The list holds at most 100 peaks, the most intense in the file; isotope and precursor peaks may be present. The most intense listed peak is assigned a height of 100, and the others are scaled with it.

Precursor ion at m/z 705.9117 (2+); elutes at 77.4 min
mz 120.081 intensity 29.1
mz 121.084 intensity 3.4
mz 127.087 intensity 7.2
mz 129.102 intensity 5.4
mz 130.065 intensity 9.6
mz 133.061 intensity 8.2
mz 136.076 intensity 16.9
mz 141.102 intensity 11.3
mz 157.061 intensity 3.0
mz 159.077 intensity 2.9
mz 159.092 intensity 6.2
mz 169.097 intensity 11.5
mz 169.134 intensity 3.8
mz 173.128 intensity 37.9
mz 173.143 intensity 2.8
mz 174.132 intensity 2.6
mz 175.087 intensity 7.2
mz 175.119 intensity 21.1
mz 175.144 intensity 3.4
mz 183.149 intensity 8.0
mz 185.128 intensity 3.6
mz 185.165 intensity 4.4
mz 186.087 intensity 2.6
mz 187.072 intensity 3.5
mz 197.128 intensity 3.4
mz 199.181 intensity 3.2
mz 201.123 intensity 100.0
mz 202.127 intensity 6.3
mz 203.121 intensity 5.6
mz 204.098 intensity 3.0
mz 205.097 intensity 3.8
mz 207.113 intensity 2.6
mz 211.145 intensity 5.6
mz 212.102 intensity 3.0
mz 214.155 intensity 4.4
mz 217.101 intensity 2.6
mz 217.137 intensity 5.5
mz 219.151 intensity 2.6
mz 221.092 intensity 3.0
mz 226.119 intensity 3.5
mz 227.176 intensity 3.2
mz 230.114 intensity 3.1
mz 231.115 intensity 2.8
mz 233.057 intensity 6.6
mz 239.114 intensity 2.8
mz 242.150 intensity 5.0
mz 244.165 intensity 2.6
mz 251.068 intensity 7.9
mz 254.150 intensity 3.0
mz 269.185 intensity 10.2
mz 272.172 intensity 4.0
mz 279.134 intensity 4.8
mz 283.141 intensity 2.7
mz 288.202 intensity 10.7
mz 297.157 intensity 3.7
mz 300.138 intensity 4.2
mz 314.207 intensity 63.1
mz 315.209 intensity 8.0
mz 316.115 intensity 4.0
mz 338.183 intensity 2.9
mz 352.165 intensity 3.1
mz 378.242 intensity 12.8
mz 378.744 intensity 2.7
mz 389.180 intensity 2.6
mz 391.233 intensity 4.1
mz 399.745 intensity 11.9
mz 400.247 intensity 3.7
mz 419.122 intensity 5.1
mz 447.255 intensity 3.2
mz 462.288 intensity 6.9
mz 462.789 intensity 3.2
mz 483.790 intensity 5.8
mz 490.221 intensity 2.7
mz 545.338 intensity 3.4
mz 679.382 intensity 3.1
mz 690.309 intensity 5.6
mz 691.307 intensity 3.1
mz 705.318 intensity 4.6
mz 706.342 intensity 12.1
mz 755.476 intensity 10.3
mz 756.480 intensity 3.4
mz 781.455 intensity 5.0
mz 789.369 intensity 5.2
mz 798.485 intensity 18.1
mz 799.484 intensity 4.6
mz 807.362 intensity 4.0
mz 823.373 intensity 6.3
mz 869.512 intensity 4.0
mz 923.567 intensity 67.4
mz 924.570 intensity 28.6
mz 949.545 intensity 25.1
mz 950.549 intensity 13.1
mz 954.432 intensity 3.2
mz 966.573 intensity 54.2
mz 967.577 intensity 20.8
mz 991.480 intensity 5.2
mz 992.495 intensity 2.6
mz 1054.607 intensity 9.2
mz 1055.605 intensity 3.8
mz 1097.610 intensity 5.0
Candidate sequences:
  SLLMPAPLK[Carbamyl]ELR - 75%
Measured neutral mass: 1409.809 Da
Labelled peaks: y1 at 175.119; y2 at 288.202; y6 at 798.485; y6++ at 399.745; y7 at 869.512; y8 at 966.573; y8++ at 483.790; y9 at 1097.610; b2 at 201.123; b3 at 314.207; y6-NH3 at 781.455; y6-NH3++ at 391.233; y8-NH3 at 949.545; a2 at 173.128; int(PA-CO) at 141.102; int(PA) at 169.097; int(PL-CO) at 183.149; int(LL-CO) at 199.181; int(PL) at 211.145; int(LL) at 227.176; int(MPA) at 300.138; int(PAPLK[Carbamyl]E) at 679.382; a2 M+1 at 174.132; b2 M+1 at 202.127; b3 M+1 at 315.209; y6++ M+1 at 400.247; y6 M+1 at 799.484; y8-NH3 M+1 at 950.549; y8 M+1 at 967.577

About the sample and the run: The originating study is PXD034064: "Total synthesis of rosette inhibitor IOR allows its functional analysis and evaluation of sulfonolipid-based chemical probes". The study examines the function and protein binding partners of the bacterial sulfonolipid IOR-1A, an inhibitor of rosette formation in the choanoflagellate Salpingoeca rosetta. Synthetic photoaffinity IOR probes were applied to live cells or lysates of S. rosetta and of the bacteria Algoriphagus machipongonensis and Echinicola pacifica. After UV crosslinking, probe-bound proteins were enriched and identified by chemical proteomics. Proteolysis was carried out with trypsin.